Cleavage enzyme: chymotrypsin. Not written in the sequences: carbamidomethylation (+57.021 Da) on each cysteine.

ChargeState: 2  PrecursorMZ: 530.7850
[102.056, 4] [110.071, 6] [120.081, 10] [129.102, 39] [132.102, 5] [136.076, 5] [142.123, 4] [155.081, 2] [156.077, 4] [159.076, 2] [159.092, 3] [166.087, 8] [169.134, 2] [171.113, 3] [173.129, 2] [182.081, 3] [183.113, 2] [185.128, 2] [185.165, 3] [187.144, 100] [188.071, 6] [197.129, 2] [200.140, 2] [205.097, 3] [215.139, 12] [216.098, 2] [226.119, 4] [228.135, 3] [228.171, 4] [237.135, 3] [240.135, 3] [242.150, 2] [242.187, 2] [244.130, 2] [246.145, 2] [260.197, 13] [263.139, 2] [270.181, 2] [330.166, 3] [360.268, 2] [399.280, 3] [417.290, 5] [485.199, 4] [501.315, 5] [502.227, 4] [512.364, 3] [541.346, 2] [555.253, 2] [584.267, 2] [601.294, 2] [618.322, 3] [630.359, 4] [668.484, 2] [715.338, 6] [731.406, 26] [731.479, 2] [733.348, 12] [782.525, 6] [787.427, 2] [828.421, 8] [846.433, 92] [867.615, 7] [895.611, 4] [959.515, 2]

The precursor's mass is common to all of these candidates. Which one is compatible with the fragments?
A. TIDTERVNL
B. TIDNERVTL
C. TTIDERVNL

(A)

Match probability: 0.99
Peaks accounted for: 132.102 -> y1, 246.145 -> y2, 501.315 -> y4, 630.359 -> y5, 731.406 -> y6, 846.433 -> y7, 959.515 -> y8, 215.139 -> b2, 330.166 -> b3, 228.135 -> y2-H2O, 828.421 -> y7-H2O, 197.129 -> b2-H2O, 187.144 -> a2, 502.227 -> internal DTER, 102.056 -> E immonium